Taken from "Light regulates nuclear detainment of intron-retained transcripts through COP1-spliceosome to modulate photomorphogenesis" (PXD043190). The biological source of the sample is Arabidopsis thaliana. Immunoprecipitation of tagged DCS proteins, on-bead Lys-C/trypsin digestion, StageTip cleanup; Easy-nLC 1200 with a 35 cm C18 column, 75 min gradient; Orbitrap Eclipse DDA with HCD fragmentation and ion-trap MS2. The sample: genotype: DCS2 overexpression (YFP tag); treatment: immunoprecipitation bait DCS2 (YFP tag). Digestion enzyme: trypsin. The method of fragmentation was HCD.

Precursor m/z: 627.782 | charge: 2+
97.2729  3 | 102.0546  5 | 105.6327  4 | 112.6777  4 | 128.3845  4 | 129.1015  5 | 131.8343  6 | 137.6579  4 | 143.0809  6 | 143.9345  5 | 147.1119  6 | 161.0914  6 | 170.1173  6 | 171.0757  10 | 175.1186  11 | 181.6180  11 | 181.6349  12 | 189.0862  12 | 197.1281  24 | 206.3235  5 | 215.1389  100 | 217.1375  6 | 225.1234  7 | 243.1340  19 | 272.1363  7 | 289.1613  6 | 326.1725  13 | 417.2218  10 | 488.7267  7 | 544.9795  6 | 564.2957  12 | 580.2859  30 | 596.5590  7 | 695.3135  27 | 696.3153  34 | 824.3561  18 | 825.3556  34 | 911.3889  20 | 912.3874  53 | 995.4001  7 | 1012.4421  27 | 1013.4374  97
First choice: EITSEDYQNR
Match confidence: almost certain
Close rivals: n/a
Modifications: none
Molecular formula: C51H79N15O22
Theoretical neutral mass: 1253.5524 Da
Matched intensity: 47%
Backbone bonds with an ion: 8 of 9
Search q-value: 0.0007
Neutral mass: 1253.549 Da
Annotated peaks: a1 102.0546 | int. TS-CO 161.0914 | int. TS-H2O 171.0757 | y1 175.1186 | int. TS 189.0862 | a2 215.1389 | b2-H2O 225.1234 | b2 243.1340 | y2-NH3 272.1363 | y2 289.1613 | b3-H2O 326.1725 | y3 417.2218 | y4 580.2859 | y5 695.3135 | y6 824.3561 | y7 911.3889 | y8 1012.4421